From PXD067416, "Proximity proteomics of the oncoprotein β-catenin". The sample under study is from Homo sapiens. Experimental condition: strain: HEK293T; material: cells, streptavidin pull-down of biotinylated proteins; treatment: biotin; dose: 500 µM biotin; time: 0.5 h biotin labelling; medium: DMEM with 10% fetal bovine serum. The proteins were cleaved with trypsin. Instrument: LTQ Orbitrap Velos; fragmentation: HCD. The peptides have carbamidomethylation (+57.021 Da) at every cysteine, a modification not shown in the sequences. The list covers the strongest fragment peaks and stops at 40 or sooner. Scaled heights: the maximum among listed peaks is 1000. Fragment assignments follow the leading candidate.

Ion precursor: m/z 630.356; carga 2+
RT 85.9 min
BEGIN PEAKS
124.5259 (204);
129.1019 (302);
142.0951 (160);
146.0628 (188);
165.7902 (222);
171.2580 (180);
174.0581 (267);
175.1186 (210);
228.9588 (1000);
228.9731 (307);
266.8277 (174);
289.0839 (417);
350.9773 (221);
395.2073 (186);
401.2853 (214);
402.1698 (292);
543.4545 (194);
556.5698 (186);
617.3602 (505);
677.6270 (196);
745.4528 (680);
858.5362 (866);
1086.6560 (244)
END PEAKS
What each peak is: 175.1186 y1 +R, 401.2853 y3 +IL, 617.3602 y5 +SE, 745.4528 y6 +K, 858.5362 y7 +L, 1086.6560 y9 +DI, 174.0581 b1 +(ac)-M, 289.0839 b2 +D, 402.1698 b3 +I, 146.0628 a1
Interpretation: (ac)-MDILKSEILR, confident
Modified residues: acetylation on the N-terminus
Formula: C55H98N14O17S
Matched intensity: 52%
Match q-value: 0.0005
From protein: Pre-mRNA-splicing factor 18 (PRPF18, Q99633)
Position in protein: 1-10
Organism: Homo sapiens
Residues whose order the peaks leave open: S6-E7